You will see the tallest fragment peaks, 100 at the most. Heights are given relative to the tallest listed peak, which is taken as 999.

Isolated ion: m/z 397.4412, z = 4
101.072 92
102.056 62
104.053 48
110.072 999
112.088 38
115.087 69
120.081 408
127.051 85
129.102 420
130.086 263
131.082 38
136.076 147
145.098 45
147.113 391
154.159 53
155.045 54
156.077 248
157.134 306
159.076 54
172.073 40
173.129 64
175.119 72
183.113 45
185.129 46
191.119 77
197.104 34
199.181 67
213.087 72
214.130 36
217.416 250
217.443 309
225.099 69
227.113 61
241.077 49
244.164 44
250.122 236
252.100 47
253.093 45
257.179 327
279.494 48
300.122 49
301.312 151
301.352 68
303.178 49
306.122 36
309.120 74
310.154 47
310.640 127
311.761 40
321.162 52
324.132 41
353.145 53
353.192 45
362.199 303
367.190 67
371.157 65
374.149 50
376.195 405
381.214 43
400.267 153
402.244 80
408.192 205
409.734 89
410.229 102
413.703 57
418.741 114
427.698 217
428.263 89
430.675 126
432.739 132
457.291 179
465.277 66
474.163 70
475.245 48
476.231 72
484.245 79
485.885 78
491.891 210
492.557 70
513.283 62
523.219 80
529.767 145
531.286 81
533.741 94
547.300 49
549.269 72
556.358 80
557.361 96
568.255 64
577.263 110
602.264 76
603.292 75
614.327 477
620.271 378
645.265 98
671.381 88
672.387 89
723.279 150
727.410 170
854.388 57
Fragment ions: [(147.113, "y1+ +K"), (250.122, "y2+ +C"), (321.162, "y3+ +A"), (408.192, "y4+ +S"), (523.219, "y5+ +D"), (620.271, "y6+ +P"), (310.640, "y6++"), (723.279, "y7+ +C"), (430.675, "y8++ +H"), (491.891, "y14+++"), (428.263, "b4+"), (727.410, "b7+ +IAD"), (432.739, "b8++ +H"), (484.245, "b9++ +C"), (129.102, "y1-H2O+"), (130.086, "y1-NH3+"), (602.264, "y6-H2O+"), (300.122, "int PDS"), (324.132, "int ADH"), (371.157, "int PDSA"), (474.163, "int PDSAC"), (110.072, "imm(H)"), (112.088, "imm(R-NH3)")]
Candidates, best first:
- LGRTIADHCPDSACK, high
Modifications: none
Calculated mass: 1585.7341 Da
Bond coverage: 10 of 14
Source protein: Catenin alpha-1 (Ctnna1, P26231)
Position in protein: 759-773
Taxon: Mus musculus
Precursor neutral mass: 1585.736 Da
Order not fixed by the main ion series: G2-T4, I5-D7
Likely also present: GNQAFDVGRPK [z=3] - b2+ 172.073, y2+ 244.164, y3+ 400.267, y4+ 457.291, y5+ 556.358, y6+ 671.381

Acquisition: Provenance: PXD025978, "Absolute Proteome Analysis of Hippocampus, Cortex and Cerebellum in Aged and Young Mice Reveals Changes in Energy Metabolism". Biological source: Mus musculus. Experimental condition: strain: C57BL/10J; extract: SDS lysate, MED FASP LysC and trypsin digest. Protease: trypsin. The measurements used Q Exactive HF as the mass spectrometer and HCD for fragmentation.